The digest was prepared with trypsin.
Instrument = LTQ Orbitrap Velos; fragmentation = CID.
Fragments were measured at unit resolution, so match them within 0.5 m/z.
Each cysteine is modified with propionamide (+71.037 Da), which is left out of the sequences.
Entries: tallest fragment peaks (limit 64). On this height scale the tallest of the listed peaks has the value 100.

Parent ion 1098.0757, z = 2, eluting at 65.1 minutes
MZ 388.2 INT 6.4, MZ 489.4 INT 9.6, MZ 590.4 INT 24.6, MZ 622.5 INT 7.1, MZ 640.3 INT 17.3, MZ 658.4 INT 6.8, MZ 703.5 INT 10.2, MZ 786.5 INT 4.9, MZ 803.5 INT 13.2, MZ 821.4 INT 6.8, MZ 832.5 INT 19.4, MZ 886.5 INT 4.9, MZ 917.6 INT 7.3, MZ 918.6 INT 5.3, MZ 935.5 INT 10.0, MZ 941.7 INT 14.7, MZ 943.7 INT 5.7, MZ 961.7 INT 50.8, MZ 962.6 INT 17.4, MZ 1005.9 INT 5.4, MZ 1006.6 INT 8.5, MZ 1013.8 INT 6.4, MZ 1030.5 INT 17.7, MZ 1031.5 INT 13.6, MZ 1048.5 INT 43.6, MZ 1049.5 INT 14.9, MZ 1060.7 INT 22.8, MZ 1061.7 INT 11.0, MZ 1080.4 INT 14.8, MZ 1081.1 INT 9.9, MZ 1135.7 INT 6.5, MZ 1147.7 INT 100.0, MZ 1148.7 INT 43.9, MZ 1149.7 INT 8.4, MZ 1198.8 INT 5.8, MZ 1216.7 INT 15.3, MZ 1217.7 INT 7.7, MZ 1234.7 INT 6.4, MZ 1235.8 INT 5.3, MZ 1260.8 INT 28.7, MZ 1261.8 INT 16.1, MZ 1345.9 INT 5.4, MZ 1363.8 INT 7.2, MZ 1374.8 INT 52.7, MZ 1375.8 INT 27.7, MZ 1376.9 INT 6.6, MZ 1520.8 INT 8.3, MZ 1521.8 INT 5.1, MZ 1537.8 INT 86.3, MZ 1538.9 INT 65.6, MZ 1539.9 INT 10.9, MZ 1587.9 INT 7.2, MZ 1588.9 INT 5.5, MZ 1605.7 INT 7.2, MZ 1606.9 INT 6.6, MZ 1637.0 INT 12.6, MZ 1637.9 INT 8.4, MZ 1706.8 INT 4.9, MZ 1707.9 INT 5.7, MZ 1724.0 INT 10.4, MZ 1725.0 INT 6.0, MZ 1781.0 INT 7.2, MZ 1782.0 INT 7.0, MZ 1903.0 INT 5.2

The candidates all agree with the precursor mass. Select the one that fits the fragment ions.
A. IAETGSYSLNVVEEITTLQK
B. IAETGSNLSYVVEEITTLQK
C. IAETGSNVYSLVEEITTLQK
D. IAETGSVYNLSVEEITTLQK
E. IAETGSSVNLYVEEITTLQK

D

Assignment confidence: 99%
Interpreted peaks: y3 388.2 | y4 489.4 | y5 590.4 | b7-H2O 640.3 | b7 658.4 | y6 703.5 | b8-H2O 803.5 | b8 821.4 | y7 832.5 | b9-H2O 917.6 | b9 935.5 | y17^2+ 941.7 | y8-H2O 943.7 | y8 961.7 | y8 isotope 962.6 | b10-H2O 1030.5 | b10 1048.5 | b10 isotope 1049.5 | y9 1060.7 | y9 isotope 1061.7 | b11 1135.7 | y10 1147.7 | y10 isotope 1148.7 | b12-H2O 1216.7 | b12 1234.7 | b12 isotope 1235.8 | y11 1260.8 | y11 isotope 1261.8 | b13 1363.8 | y12 1374.8 | y12 isotope 1375.8 | y13-NH3 1520.8 | y13-NH3 isotope 1521.8 | y13 1537.8 | y13 isotope 1538.9 | b15-H2O 1587.9 | b15 1605.7 | b15 isotope 1606.9 | y14 1637.0 | y14 isotope 1637.9 | y15 1724.0 | y15 isotope 1725.0 | y16 1781.0 | y16 isotope 1782.0 | b18-H2O 1903.0